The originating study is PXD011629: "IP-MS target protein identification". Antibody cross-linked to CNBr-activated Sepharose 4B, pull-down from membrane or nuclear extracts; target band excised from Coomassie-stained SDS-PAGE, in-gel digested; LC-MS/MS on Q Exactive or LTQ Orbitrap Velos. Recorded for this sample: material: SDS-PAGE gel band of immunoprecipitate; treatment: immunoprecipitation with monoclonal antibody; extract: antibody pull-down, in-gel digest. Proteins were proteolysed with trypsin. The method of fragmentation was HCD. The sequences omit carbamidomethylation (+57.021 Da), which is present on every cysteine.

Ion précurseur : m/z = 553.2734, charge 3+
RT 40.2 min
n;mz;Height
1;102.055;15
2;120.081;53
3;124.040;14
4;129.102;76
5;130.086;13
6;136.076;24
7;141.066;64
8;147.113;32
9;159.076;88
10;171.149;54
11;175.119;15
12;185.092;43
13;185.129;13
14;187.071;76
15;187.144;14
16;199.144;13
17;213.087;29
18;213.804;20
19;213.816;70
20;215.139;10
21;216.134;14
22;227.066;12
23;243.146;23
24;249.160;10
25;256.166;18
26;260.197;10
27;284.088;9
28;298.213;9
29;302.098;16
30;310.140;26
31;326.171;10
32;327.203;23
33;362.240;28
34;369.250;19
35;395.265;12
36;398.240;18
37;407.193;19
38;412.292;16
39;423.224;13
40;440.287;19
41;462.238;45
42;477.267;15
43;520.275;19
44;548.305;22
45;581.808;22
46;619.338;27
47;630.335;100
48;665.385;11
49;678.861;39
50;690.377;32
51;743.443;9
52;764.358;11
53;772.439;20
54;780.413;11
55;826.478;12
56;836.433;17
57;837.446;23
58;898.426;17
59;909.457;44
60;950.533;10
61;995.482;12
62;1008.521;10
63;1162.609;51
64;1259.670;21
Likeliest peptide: GEDPPPDIFAAADSKK
Match confidence: high, 99%
Not ruled out: none close
Elemental formula: C73H112N18O26
Mass error: -0.7 ppm
Intensity explained: 57%
Cleavages seen: 12 of 15
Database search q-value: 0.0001
Protein: AT-rich interactive domain-containing protein 1A (ARID1A, O14497)
Protein's organism: Homo sapiens
Neutral mass: 1656.798 Da
Residues the ladder does not order: G1-E2, P6-D7, S14-K15
Fragment annotation:
147.113: y1
362.240: y3
477.267: y4
548.305: y5
619.338: y6
690.377: y7
837.446: y8
950.533: y9
1162.609: y11
581.808: y11++
1259.670: y12
630.335: y12++
678.861: y13++
187.071: b2
302.098: b3
129.102: y1-H2O
130.086: y1-NH3
284.088: b3-H2O
159.076: a2
185.092: internal-DP-CO
213.087: internal-DP
216.134: internal-SK
310.140: internal-DPP
326.171: internal-PDI
407.193: internal-DPPP
423.224: internal-PPDI
520.275: internal-PPPDI
102.055: immonium E
120.081: immonium F